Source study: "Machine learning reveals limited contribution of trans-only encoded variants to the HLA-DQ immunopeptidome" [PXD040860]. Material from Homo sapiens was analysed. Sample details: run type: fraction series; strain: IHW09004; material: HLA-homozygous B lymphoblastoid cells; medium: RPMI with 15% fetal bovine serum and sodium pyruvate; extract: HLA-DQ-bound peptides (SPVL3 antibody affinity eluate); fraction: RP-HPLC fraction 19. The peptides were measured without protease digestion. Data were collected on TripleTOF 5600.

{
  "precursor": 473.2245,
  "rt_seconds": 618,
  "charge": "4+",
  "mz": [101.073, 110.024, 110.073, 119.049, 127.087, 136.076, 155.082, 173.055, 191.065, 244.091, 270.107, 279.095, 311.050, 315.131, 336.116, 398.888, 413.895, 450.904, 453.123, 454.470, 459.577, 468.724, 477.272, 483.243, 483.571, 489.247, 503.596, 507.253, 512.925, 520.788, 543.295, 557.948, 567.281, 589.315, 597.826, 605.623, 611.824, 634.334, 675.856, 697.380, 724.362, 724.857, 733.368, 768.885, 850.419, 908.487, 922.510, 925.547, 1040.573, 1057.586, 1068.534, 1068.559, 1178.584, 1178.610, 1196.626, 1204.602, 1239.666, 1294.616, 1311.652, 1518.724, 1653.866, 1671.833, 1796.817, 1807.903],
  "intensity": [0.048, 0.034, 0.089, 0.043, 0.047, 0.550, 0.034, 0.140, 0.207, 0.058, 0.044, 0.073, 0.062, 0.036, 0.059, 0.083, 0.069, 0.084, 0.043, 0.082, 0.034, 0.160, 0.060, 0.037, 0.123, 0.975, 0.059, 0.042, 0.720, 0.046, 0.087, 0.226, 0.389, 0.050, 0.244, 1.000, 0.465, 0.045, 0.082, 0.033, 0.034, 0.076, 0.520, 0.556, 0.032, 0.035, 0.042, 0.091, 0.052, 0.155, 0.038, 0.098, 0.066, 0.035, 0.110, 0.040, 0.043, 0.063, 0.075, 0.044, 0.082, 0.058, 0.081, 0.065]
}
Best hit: GPDGRLLRGHDQYAYDG, fairly high
Molecular formula: C81H120N26O27
Calculated mass: 1888.8816 Da
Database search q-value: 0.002
Protein's organism: Homo sapiens
Ions assigned: 191.065 y2+ +DG; 155.082 b2+ +GP; 270.107 b3+ +D; 922.510 b9+; 733.368 b13++; 489.247 b13+++; 768.885 b14++ +A; 512.925 b14+++; 850.419 b15++ +Y; 567.281 b15+++; 605.623 b16+++ +D; 173.055 y2-H2O+; 336.116 y3-H2O+; 724.362 b13-H2O++; 724.857 b13-NH3++; 127.087 a2+; 468.724 prec-H2O++++; 244.091 int. DQ; 279.095 int. YD; 110.073 immonium H; 136.076 immonium Y